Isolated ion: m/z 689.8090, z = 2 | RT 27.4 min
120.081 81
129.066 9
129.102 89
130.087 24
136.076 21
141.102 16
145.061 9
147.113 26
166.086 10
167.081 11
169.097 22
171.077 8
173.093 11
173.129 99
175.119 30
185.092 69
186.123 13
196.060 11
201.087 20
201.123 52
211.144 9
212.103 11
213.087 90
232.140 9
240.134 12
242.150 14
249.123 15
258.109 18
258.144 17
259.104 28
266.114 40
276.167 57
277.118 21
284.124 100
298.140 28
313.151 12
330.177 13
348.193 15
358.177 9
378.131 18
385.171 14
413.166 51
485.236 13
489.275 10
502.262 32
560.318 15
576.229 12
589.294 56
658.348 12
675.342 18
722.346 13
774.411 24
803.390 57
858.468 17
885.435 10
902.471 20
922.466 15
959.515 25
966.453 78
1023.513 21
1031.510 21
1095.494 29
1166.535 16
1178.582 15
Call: DPAEYDVSPETR
Certainty: 99%
Chemical formula: C58H87N15O24
Calculated monoisotopic mass: 1377.6048 Da
Error: -1.0 ppm
Explained intensity: 49%
Bonds covered: 8 of 11
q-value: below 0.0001
Source protein: NADH dehydrogenase [ubiquinone] 1 beta subcomplex subunit 4 (Ndufb4, Q9CQC7)
Position in protein: 19-30
Neutral mass: 1377.603 Da
Peak annotations: 136.076 [imm Y], 141.102 [int PA-CO], 169.097 [int PA], 173.093 [int AE-CO], 175.119 [y1+], 185.092 [a2+], 201.087 [int AE], 213.087 [b2+], 266.114 [b3-H2O+], 276.167 [y2+], 284.124 [b3+], 298.140 [int PAE], 385.171 [a4+], 413.166 [b4+], 485.236 [y4-NH3+], 502.262 [y4+], 576.229 [b5+], 589.294 [y5+], 803.390 [y7+], 966.453 [y8+], 1095.494 [y9+], 1166.535 [y10+]

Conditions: The material is from Mus musculus. The sample: material: kidney mitochondrial membranes; genotype: wild type; health: healthy; time: age 4-5 weeks. Cleaved with trypsin. Note that the data were acquired on Q Exactive HF with HCD fragmentation.